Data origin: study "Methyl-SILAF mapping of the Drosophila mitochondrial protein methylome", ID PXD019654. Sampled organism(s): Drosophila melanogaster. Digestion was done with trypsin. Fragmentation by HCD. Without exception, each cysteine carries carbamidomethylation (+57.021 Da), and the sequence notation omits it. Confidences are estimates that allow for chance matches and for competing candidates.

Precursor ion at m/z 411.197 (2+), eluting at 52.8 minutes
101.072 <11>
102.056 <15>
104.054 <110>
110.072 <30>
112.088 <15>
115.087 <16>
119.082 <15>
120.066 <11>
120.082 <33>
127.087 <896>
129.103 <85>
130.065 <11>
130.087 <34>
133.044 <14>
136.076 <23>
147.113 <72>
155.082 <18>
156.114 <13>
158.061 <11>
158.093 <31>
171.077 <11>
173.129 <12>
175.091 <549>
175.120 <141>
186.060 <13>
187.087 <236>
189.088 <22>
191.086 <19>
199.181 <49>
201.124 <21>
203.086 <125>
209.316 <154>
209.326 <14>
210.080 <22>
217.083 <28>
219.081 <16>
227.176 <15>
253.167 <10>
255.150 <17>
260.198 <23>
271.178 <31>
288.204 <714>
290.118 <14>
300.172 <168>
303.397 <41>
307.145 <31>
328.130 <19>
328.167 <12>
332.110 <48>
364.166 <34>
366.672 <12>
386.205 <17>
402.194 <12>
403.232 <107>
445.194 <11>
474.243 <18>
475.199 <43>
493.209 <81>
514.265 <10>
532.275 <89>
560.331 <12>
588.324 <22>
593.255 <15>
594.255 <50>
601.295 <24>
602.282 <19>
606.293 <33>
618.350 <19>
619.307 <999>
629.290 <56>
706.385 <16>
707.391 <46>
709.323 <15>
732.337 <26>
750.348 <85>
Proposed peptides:
  AMSEDLR	high
Molecular formula: C32H56N10O13S
Precursor neutral mass: 820.379 Da
Assigned peaks:
y1: 175.120
y2: 288.204
y3: 403.232
y4: 532.275
y5: 619.307
y6: 750.348
b2: 203.086
b3: 290.118
y1-NH3: 158.093
y2-NH3: 271.178
y3-NH3: 386.205
y4-H2O: 514.265
y5-H2O: 601.295
y5-NH3: 602.282
y6-H2O: 732.337
y6-H2O 2+: 366.672
a2: 175.091
p-H2O 2+: 402.194
internal-SE-CO: 189.088
internal-MS-CO: 191.086
internal-SE: 217.083
internal-MS: 219.081
internal-SED: 332.110
internal-SEDL: 445.194
immonium E: 102.056
immonium M: 104.054
immonium R-NH3: 112.088